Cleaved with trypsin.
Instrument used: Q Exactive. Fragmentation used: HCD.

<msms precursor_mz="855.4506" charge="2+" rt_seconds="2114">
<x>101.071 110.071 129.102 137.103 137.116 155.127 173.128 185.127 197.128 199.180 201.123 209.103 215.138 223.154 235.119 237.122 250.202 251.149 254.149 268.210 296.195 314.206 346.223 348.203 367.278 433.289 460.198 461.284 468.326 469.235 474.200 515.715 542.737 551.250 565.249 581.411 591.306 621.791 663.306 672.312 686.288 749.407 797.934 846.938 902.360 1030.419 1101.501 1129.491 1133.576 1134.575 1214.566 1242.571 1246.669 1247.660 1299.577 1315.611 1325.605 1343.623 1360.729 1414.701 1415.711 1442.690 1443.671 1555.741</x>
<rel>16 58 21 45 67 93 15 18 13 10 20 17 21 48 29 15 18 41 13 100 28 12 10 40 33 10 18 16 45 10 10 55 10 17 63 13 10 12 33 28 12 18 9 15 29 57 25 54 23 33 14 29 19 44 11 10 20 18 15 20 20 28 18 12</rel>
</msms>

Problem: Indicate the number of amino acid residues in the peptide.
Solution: Number of residues: 15.

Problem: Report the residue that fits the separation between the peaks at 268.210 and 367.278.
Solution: Gap: 99.068 | Match: valine (V) | Residue mass: 99.068

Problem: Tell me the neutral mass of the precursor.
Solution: 1708.887 Da, obtained as 2 × (m/z − 1.00728).

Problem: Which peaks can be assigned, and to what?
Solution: 101.071 Imm-Q, 137.116 y_1-H2O, 155.127 y_1, 173.128 int(TV-CO), 197.128 int(LT-H2O), 201.123 int(TV), 215.138 int(LT), 237.122 b_2-NH3, 250.202 y_2-H2O, 254.149 b_2, 268.210 y_2, 296.195 int(VLT-H2O), 314.206 int(VLT), 367.278 y_3, 468.326 y_4, 469.235 b_4, 515.715 b_9(2+), 565.249 b_10(2+), 581.411 y_5, 621.791 b_11(2+), 663.306 b_12-H2O(2+), 672.312 b_12(2+), 686.288 b_6, 846.938 parent-NH3(2+), 902.360 b_8, 1030.419 b_9, 1101.501 a_10, 1129.491 b_10, 1242.571 b_11, 1325.605 b_12-H2O, 1343.623 b_12, 1414.701 a_13, 1415.711 a_13 13C, 1442.690 b_13

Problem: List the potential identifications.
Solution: SR(+10)SQGC(cam)SEQVLTVLK(+8) (confidence 0.99)

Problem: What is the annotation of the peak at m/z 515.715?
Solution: m/z 515.715 represents b_9(2+), namely the first 9 residues (SRSQGCSEQ), charge 2+.

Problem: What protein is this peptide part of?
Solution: DNA-dependent protein kinase catalytic subunit (PRKDC, P78527), residues 3288 to 3302.

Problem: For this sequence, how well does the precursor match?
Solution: The theoretical value, m/z 855.4521, yields a relative error of -1.8 ppm.